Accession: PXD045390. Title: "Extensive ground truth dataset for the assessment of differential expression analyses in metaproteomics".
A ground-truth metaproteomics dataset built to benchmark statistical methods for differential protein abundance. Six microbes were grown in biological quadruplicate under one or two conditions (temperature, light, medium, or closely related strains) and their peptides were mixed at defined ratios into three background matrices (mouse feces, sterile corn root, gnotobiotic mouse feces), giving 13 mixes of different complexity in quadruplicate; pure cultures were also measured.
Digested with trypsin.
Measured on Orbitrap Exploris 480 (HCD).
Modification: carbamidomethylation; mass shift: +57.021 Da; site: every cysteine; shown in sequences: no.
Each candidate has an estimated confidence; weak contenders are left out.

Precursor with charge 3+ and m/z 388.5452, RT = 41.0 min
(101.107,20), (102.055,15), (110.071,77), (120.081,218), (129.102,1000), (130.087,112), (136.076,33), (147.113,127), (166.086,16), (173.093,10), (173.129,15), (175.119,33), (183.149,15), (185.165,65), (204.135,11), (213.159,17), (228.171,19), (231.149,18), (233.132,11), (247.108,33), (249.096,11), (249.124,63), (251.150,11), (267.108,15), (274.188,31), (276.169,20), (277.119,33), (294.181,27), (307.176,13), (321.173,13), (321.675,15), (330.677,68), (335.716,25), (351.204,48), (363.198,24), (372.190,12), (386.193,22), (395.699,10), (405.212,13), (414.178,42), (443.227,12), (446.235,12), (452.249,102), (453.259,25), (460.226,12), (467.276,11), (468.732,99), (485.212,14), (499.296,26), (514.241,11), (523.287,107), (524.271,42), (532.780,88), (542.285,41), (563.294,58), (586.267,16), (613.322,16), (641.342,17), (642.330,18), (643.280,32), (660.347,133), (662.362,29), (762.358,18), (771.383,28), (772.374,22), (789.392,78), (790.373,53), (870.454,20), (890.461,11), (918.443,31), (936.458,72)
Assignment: VKFEHATGFK
Match confidence: 99%
Mods: none | Mass error: +0.2 ppm | Share of listed intensity explained: 78% | Backbone bonds with an ion: 9 of 9 | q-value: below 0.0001 | Precursor neutral mass: 1162.614 Da | Residues whose order the peaks leave open: none
Matched peaks:
y1	147.113
y2	294.181
y3	351.204
y4	452.249
y5	523.287
y6	660.347
y6(2+)	330.677
y7	789.392
y8	936.458
y8(2+)	468.732
y9(2+)	532.780
b2	228.171
b5	641.342
b5(2+)	321.173
b8	870.454
y1-H2O	129.102
y1-NH3	130.087
y2-H2O	276.169
y6-H2O	642.330
y6-H2O(2+)	321.675
y7-H2O	771.383
y7-H2O(2+)	386.193
y8-H2O	918.443
y9-NH3(2+)	524.271
int(AT)	173.093
int(EH-H2O)	249.096
int(FE-CO)	249.124
int(EH)	267.108
int(FE)	277.119
int(KFE)	405.212
int(FEH)	414.178
int(FEHA)	485.212
immonium K	101.107
immonium E	102.055
immonium H	110.071
immonium F	120.081